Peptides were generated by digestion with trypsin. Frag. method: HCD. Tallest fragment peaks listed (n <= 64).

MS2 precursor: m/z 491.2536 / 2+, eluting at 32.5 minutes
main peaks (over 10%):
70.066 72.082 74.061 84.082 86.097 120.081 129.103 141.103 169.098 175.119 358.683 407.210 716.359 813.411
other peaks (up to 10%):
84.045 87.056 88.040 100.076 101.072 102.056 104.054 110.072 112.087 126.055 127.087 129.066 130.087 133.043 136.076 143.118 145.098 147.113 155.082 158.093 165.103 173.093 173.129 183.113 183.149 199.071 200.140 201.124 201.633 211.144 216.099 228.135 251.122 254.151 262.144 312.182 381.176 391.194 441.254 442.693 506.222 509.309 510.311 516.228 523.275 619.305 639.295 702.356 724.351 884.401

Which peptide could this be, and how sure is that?
- PAPPLDTDR, probability 99%

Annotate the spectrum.
immonium P = 70.066 | immonium T = 74.061 | immonium L/I = 86.097 | immonium D = 88.040 | immonium R-NH3 = 112.087 | a2 = 141.103 | y1-NH3 = 158.093 | b2 = 169.098 | y1 = 175.119 | internal PL-CO = 183.149 | internal PL = 211.144 | y6²⁺ = 358.683 | y3 = 391.194 | y7²⁺ = 407.210 | y4 = 506.222 | y5 = 619.305 | y6 = 716.359 | y7 = 813.411

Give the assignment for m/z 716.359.
That peak, m/z 716.359, is y6: the last 6 residues (PLDTDR), charge 1+.

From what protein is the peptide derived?
DNA polymerase delta subunit 2 (POLD2, P49005), residues 186 to 194.

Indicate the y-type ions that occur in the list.
y1, y3, y4, y5, y6 and y7.

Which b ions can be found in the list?
b2.